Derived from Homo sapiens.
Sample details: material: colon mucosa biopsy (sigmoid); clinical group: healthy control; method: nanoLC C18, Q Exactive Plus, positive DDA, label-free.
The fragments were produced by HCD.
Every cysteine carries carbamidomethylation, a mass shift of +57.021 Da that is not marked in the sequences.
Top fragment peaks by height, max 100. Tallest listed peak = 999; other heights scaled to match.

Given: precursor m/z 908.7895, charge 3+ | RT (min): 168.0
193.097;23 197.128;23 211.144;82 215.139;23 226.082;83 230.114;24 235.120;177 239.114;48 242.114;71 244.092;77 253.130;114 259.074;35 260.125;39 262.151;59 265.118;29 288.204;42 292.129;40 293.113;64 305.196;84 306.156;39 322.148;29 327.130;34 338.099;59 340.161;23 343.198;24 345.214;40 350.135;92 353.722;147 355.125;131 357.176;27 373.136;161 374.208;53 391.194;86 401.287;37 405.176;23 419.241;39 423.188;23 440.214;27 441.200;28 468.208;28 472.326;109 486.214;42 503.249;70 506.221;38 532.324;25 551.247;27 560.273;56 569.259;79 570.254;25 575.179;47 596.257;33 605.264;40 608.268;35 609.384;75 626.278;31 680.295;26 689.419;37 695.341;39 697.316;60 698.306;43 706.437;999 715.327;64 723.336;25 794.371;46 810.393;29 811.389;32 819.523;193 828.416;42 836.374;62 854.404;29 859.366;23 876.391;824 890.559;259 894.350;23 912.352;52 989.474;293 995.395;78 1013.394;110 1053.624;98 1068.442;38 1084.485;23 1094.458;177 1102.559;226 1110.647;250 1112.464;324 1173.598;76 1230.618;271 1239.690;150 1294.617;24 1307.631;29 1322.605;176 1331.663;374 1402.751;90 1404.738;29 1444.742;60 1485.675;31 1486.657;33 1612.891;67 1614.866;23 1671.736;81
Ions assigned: y2 at 288.204 | internal GYA at 292.129 | y5++ at 305.196 | internal PHA at 306.156 | internal YEG at 350.135 | y6++ at 353.722 | internal PIY at 374.208 | y3 at 401.287 | internal ALPH at 419.241 | y4 at 472.326 | internal PIYE at 503.249 | internal PHAIL at 532.324 | internal PIYEG at 560.273 | y5 at 609.384 | y6 at 706.437 | internal PIYEGY at 723.336 | y7 at 819.523 | y8 at 890.559 | y9 at 1053.624 | y10 at 1110.647 | y11 at 1239.690 | y12 at 1402.751 | y14 at 1612.891
Ranking:
1. MDSGDGVTHIVPIYEGYALPHAILR 0.90
Mods: none; Molecular formula: C123H190N32O36S; Precursor error: -10.1 ppm; Matched intensity: 34%; Backbone bonds with an ion: 12 of 24; Protein's organism: Homo sapiens; Stretches of unproven order: M1-V11, P12-I13, L24-R25